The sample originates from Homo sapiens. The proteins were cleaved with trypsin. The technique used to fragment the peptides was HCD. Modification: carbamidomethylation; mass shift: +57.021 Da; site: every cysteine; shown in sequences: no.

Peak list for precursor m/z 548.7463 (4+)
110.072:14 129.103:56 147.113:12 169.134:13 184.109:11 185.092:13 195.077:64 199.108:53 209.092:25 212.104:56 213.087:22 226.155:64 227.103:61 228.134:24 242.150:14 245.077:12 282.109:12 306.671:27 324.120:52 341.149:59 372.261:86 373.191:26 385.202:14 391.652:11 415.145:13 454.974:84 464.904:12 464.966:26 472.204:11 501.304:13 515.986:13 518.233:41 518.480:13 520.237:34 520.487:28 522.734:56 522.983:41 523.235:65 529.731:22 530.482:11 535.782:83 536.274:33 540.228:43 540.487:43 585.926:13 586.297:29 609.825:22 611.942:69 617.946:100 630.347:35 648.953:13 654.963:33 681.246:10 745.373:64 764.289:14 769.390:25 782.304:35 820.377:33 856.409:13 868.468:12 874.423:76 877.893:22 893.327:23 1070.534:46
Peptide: NPEPDSDEHTPVEDEEPKK [firm, 99%]
Modified residues: none; Precursor error: +0.4 ppm; Explained intensity: 57%; Bond coverage: 13 of 18; Species: Homo sapiens; Measured neutral mass: 2190.956 Da; Residues whose order the peaks leave open: S6-H9, P11-V12, P17-K18
Annotation: 617.946 is y16+++; 372.261 is y3; 874.423 is y7; 745.373 is y6; 226.155 is int PK; 195.077 is b2-NH3; 227.103 is int PE; 341.149 is b3; 212.104 is b2; 129.103 is y1-H2O; 199.108 is int TP; 324.120 is b3-NH3; 1070.534 is y9; 630.347 is y5; 520.237 is y18++++; 820.377 is y14++; 586.297 is y10++; 520.487 is y18++++ iso1; 306.671 is y5-H2O++; 373.191 is y6++; 209.092 is int PE-H2O; 877.893 is y15++; 213.087 is int PD; 242.150 is y4-H2O++; 110.072 is imm. H; 856.409 is y7-H2O; 501.304 is y4; 185.092 is int PD-CO; 415.145 is int PDSD; 245.077 is int DE; 147.113 is y1; 184.109 is a2; 681.246 is int PDSDEH